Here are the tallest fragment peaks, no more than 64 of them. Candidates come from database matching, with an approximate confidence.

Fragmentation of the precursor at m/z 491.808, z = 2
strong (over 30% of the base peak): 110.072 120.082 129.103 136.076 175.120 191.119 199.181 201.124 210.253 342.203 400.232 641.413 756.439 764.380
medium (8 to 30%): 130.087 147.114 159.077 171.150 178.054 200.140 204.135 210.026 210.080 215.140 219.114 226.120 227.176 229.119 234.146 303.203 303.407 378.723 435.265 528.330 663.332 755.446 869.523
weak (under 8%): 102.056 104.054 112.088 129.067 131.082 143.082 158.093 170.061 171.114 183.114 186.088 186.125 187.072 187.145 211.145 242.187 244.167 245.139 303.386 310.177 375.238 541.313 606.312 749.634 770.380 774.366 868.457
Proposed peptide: ILDIKPQR (0.99)
Modified residues: none | Bond coverage: 6 of 7 | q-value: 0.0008 | Measured neutral mass: 981.601 Da | Order not shown by the fragments: P6-Q7
Marked peaks:
R-NH3 immonium	112.088
y1-NH3	158.093
y1	175.120
a2	199.181
b2	227.176
b3	342.203
y6++	378.723
y3	400.232
y7++	435.265
y4	528.330
y5	641.413
y6	756.439
y7	869.523

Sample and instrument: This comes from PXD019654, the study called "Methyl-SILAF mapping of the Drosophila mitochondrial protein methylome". Taxon: Drosophila melanogaster. Enzymatic digestion was performed using trypsin. Peptide fragmentation: HCD.